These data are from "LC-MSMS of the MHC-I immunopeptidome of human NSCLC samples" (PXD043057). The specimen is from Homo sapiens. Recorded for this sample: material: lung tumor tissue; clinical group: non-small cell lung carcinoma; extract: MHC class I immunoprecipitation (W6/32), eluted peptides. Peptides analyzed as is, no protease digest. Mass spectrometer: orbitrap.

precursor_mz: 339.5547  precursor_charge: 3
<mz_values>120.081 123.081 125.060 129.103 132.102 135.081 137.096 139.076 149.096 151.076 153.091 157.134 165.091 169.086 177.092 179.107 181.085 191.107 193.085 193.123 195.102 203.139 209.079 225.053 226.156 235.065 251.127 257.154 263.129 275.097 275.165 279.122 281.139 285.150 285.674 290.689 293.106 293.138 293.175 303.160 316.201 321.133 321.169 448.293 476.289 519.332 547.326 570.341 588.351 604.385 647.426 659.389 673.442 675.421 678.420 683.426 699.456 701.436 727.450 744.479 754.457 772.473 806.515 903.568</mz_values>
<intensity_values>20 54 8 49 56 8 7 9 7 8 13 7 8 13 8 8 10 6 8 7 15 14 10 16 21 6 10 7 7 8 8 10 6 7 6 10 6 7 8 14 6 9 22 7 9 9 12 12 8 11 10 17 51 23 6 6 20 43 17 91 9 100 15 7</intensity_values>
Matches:
  IPKSKFLAL (firm)
PTMs: none | Formula: C50H85N11O11 | Mass error: -0.7 ppm | Intensity explained: 21% | Bond coverage: 6 of 8 | From protein: Protein 4.1 (EPB41, P11171) | Protein's organism: Homo sapiens | Observed mass: 1015.642 Da
Assignments:
120.081,imm(F)
132.102,y1
203.139,y2
673.442,a6
678.420,y6
683.426,b6-H2O
701.436,b6
806.515,y7
903.568,y8